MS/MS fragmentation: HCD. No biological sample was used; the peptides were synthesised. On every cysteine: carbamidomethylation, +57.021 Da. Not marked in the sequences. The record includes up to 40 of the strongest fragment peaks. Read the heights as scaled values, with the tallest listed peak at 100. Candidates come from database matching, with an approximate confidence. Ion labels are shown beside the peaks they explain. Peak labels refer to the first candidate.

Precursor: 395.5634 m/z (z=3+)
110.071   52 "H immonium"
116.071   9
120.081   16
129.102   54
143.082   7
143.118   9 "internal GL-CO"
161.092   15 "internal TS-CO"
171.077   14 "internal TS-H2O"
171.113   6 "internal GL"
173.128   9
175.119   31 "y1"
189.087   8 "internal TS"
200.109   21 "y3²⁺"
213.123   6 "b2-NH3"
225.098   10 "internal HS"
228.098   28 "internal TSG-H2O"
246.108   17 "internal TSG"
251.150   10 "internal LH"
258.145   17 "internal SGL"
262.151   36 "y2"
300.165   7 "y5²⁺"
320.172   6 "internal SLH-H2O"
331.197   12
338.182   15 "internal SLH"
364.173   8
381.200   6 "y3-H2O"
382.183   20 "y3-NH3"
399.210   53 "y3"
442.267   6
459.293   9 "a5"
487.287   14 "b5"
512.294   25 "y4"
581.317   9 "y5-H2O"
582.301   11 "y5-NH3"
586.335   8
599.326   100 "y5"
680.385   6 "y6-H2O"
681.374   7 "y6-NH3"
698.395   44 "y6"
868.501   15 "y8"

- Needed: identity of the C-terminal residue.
  Arginine, written R.

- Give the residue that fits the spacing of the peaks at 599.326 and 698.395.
  Subtraction gives 99.069, which matches the residue mass of valine (V) (99.068).

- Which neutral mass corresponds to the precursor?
  1183.668 Da, which is the difference m/z − 1.00728 multiplied by 3.

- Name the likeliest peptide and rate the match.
  KTSGLVSLHSR
ID confidence: 0.99

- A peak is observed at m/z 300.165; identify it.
  The ion observed at m/z 300.165 is y5²⁺. It represents the last 5 residues (SLHSR), charge 2+.